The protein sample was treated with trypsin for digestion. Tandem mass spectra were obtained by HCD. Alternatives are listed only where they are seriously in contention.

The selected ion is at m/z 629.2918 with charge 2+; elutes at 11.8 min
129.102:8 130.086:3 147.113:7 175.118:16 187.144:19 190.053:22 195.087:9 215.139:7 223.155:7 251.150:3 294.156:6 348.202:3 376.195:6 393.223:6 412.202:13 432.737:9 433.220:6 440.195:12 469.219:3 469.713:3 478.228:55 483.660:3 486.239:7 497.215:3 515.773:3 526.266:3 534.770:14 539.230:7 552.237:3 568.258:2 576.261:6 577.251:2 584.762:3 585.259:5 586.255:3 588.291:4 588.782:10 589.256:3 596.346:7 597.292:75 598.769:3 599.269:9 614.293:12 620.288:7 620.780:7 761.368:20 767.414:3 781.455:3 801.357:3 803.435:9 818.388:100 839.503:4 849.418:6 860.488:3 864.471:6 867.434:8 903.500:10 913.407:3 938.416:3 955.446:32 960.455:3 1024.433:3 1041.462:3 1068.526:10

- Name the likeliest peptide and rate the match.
  (+42.01)-M(+15.99)IHGFQSSHR
Confidence: 99%

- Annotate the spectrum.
  175.118 y1+ | 190.053 b1+ | 195.087 internal HG | 223.155 internal IH-CO | 251.150 internal IH | 376.195 b3-CH4SO+ | 412.202 a3+ | 433.220 b4-CH4SO+ | 440.195 b3+ | 469.219 y4-NH3+ | 469.713 y8-NH3++ | 478.228 y8++ | 486.239 y4+ | 497.215 b4+ | 534.770 y9++ | 597.292 parent-CH4SO++ | 614.293 y5+ | 620.288 parent-H2O++ | 620.780 parent-NH3++ | 761.368 y6+ | 801.357 y7-NH3+ | 818.388 y7+ | 938.416 y8-NH3+ | 955.446 y8+ | 1068.526 y9+

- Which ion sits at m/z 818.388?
  m/z 818.388 corresponds to y7+, i.e. the last 7 residues (GFQSSHR), charge 1+.